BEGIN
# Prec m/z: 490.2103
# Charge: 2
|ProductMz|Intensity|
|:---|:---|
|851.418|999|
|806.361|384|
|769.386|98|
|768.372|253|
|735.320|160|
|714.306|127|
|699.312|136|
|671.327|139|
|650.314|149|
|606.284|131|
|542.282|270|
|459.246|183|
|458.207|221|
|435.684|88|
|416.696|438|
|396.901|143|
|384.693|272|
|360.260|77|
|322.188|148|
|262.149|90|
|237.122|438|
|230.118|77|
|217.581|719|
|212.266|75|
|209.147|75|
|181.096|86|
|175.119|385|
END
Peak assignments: 416.70 = y6^2+; 175.12 = y1; 384.69 = y6-64^2+; 542.28 = y4-64; 459.25 = y3; 735.32 = y5; 322.19 = y2; 671.33 = y5-64; 606.28 = y4; 181.10 = b2-64
Potential peptides:
#1 M(+15.99)PEM(+15.99)HFR, probability 0.99
Modified residues: oxidation on M1 and oxidation on M4 | Calculated mass: 978.4052 Da | Precursor error: +0.9 ppm | Intensity explained: 35% | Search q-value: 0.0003 | Order not fixed by the main ion series: none

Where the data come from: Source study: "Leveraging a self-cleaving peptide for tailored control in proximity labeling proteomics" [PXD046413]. In terms of species, the sample is from Homo sapiens. Recorded for this sample: material: cells; extract: streptavidin pull-down of biotinylated proteins. Proteins were cut into peptides with trypsin. Spectra were acquired on Q Exactive HF. Fragment m/z values are singly charged equivalents where a charge could be assigned, and as recorded otherwise.